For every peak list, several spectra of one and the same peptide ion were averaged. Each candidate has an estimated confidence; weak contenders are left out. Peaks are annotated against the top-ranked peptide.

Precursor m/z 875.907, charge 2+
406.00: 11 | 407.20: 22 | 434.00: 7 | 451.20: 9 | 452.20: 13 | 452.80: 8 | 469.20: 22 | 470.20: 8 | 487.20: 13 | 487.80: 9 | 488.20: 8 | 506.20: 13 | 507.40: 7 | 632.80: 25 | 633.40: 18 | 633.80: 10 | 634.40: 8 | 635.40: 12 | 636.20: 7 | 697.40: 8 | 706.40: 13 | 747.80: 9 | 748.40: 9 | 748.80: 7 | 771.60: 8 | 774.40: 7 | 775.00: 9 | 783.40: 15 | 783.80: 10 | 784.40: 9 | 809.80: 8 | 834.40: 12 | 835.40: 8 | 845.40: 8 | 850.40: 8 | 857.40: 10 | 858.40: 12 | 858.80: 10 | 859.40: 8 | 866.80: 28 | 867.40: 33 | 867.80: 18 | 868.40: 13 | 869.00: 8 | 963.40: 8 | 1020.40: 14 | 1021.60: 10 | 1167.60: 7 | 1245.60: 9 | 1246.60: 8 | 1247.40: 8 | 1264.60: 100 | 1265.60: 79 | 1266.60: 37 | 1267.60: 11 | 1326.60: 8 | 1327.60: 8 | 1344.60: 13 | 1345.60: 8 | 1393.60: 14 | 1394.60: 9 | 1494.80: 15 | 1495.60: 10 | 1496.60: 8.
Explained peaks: 407.20 [y3], 469.20 [b5-H2O], 487.20 [b5], 506.20 [y4], 632.80 [y11++], 635.40 [y5], 697.40 [y12++], 706.40 [y6], 747.80 [y13++], 774.40 [y14-H2O++], 783.40 [y14++], 809.80 [y15-H2O++], 834.40 [y7], 835.40 [y7 13C], 866.80 [precursor-H2O++], 963.40 [y8], 1020.40 [y9], 1021.60 [y9 13C], 1167.60 [y10], 1245.60 [b12], 1264.60 [y11], 1265.60 [y11 13C], 1326.60 [b13-H2O], 1327.60 [b13-NH3], 1344.60 [b13], 1345.60 [b13 13C], 1393.60 [y12], 1394.60 [y12 13C], 1494.80 [y13]
Hits: {"NAATEPFGEQAEVTMR": "99%"}
Modifications: none; Share of listed intensity explained: 57%; Cleavages seen: 12 of 15

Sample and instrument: Species: Danio rerio. Tandem mass spectra were obtained by CID. The fragment scans are low resolution (about ±0.5 m/z).